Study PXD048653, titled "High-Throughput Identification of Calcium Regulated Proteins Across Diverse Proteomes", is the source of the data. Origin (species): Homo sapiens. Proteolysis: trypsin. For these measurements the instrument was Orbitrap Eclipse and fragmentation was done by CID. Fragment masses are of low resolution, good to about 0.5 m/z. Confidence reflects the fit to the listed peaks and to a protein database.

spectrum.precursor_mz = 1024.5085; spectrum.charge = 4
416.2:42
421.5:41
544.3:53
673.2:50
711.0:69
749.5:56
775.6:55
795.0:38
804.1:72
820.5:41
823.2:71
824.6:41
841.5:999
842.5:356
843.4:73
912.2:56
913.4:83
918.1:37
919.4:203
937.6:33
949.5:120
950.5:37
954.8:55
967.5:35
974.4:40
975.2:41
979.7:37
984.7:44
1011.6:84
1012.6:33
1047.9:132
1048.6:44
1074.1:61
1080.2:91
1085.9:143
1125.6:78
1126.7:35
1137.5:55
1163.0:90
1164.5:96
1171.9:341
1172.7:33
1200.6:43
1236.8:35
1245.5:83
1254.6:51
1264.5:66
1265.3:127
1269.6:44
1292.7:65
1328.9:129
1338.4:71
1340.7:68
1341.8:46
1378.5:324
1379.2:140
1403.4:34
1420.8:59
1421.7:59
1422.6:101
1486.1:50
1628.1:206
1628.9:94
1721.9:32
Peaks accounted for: 416.2 -> y4+, 544.3 -> y5+ +Q, 841.5 -> y8+ +PAE, 1011.6 -> y10+ +GL, 1125.6 -> y11+ +N, 1340.7 -> y13+ +SQ, 1245.5 -> y21++, 1338.4 -> y22++ +W, 749.5 -> b4+, 820.5 -> b5+ +A, 949.5 -> b6+ +E, 1164.5 -> b8+ +SQ, 1292.7 -> b9+ +Q, 1420.8 -> b10+ +Q, 1721.9 -> b12+ +WD, 1171.9 -> b15++ +TSK[+304.2071], 1328.9 -> b18++ +GEQ, 1378.5 -> b19++ +V, 1628.1 -> b24++, 937.6 -> y9-NH3+, 842.5 -> y8+ M+1, 950.5 -> b6+ M+1, 1012.6 -> y10+ M+1, 1126.7 -> y11+ M+1, 1341.8 -> y13+ M+1
Peptide matches:
1. [+304.2071]-VSEEAESQQQWDTSK[+304.2071]GEQVSQNGLPAEQGSPR (very strong, 99%)
Formula: C159[13C]14H274N46[15N]4O64 | Share of listed intensity explained: 57% | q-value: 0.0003 | Source protein: Spectrin beta chain, non-erythrocytic 1 (SPTBN1, Q01082) | Location: 2109-2140 | Protein's organism: Homo sapiens | Residues the ladder does not order: V1-E4, S7-Q8, T13-K15, G16-Q18, S20-Q21, G23-L24, P25-E27, G29-R32